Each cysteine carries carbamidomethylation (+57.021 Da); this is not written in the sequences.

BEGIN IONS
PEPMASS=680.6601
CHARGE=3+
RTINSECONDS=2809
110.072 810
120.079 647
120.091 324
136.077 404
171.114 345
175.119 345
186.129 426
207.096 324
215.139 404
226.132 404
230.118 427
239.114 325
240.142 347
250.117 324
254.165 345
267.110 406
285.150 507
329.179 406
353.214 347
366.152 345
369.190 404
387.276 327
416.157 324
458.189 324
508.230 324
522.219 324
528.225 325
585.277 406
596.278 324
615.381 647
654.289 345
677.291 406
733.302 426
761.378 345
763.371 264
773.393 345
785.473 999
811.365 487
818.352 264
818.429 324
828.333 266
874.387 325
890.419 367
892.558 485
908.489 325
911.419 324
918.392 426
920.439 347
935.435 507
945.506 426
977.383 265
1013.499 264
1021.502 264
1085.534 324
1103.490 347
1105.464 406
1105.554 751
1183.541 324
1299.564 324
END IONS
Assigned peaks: [(175.119, "y1"), (387.276, "y3"), (615.381, "y5"), (785.473, "y7"), (945.506, "y8"), (1105.554, "y9"), (935.435, "b8"), (918.392, "b8-NH3"), (818.352, "b14-H2O++"), (110.072, "immonium H")]
Sequence: QIHENQGQCCGLIDLVR
Confidence: fairly confident
Molecular formula: C83H138N28O28S2
Error: -4.5 ppm
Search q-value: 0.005
Organism: Mus musculus
Observed mass: 2038.958 Da
Order not fixed by the main ion series: Q1-Q8, G11-L12, I13-D14, L15-V16

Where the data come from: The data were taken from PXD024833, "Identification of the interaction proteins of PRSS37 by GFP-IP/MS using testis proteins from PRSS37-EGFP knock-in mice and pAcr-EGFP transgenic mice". The sample originates from Mus musculus. Sample conditions: material: testis; genotype: pAcr-EGFP transgenic; extract: anti-GFP immunoprecipitation. The digest was prepared with trypsin. Run on TripleTOF 5600.